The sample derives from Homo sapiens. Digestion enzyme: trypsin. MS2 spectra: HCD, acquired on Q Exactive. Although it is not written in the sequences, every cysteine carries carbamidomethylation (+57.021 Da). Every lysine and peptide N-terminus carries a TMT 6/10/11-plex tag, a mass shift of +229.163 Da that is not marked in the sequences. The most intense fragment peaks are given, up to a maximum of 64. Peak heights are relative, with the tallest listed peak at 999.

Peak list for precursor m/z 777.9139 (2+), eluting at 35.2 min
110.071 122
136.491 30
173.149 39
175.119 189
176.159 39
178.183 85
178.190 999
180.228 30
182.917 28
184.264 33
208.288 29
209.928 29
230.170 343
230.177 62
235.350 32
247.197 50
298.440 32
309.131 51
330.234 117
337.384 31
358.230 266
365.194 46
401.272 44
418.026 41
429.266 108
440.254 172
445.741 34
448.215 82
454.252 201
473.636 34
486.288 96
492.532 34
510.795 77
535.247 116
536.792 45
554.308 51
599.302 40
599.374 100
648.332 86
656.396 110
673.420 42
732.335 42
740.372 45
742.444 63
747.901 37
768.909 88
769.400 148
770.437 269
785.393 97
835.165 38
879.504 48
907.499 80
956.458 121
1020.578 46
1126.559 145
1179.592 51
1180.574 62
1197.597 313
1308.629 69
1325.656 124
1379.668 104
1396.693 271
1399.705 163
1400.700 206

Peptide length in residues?
Number of residues: 13.

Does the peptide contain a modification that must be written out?
Nope.

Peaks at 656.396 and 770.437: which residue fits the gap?
The step is 114.041; asparagine (N) has residue mass 114.043 and matches it.

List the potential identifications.
#1 QAGLGNHLSGSER - 0.99

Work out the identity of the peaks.
mz,ion
175.119,y(1)
448.215,y(4)
535.247,y(5)
648.332,y(6)
785.393,y(7)
956.458,y(9)
1126.559,y(11)
1197.597,y(12)
599.302,y(12)(2+)
358.230,b(1)
429.266,b(2)
486.288,b(3)
599.374,b(4)
656.396,b(5)
770.437,b(6)
907.499,b(7)
454.252,b(7)(2+)
1020.578,b(8)
510.795,b(8)(2+)
554.308,b(9)(2+)
1179.592,y(12)-H2O
1180.574,y(12)-NH3
445.741,b(7)-NH3(2+)
330.234,a(1)
401.272,a(2)
742.444,a(6)
879.504,a(7)
768.909,p-H2O(2+)
769.400,p-NH3(2+)
309.131,int. GNH
365.194,int. NHL
110.071,imm. H
230.170,intact tag

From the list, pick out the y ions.
y1, y4, y5, y6, y7, y9, y11 and y12.

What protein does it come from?
Transforming growth factor-beta-induced protein ig-h3 (TGFBI, Q15582), residues 397 to 409.

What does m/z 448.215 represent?
The signal at m/z 448.215 corresponds to y(4), namely the last 4 residues (GSER), charge 1+.